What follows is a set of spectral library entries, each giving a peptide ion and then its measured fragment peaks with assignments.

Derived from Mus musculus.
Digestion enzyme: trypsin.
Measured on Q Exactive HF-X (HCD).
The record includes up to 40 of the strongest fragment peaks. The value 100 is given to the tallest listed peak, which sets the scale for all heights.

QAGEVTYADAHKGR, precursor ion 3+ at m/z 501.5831
129.103 32
136.076 100 Imm-Y
147.113 21
155.082 22
183.077 17 b2-NH3
187.072 45 int GE
201.124 9 int VT
232.141 14 y2
237.124 20
251.103 14
284.670 14 y5^2
291.167 14
303.178 8
342.183 8 y6^2
360.236 19 y3
369.136 9
377.703 14 y7^2
394.125 7
443.712 17
446.224 13
459.232 23 y8^2
495.580 26 precursor-H2O^3
497.294 15 y4
509.757 29 y9^2
568.344 14
609.286 15
652.322 5 y12^2
652.823 5 y12^2 iso1
674.320 12
683.359 19 y6
724.313 25
754.396 28 y7
772.386 4
802.373 5 b8-H2O
839.340 18
856.481 5
917.454 13 y8
918.441 7
1018.509 7 y9
1019.496 4
Probability: 99%

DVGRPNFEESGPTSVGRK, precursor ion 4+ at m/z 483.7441
136.076 7
142.086 14
171.113 8
175.119 8
187.108 100 a2
200.140 5
212.103 4 int PN
214.131 6 int GR
214.453 5
215.103 8 b2
240.097 4
353.180 4
355.198 4
360.236 12 y3
372.722 17 y7^2
392.226 4 y8-H2O^2
401.232 11 y8^2
444.749 11 y9^2
459.304 11 y4
476.272 16
500.263 7 y10-H2O^2
529.312 12 y5-NH3
546.335 30 y5
572.295 9
573.294 12 y16^3
600.345 10
612.205 8
639.320 5 b6
647.384 25 y6
673.343 7
701.336 15
713.434 8
744.437 20 y7
801.457 11 y8
802.448 4
830.369 11
888.490 10 y9
917.413 7
946.443 4
974.431 16
Probability: 99%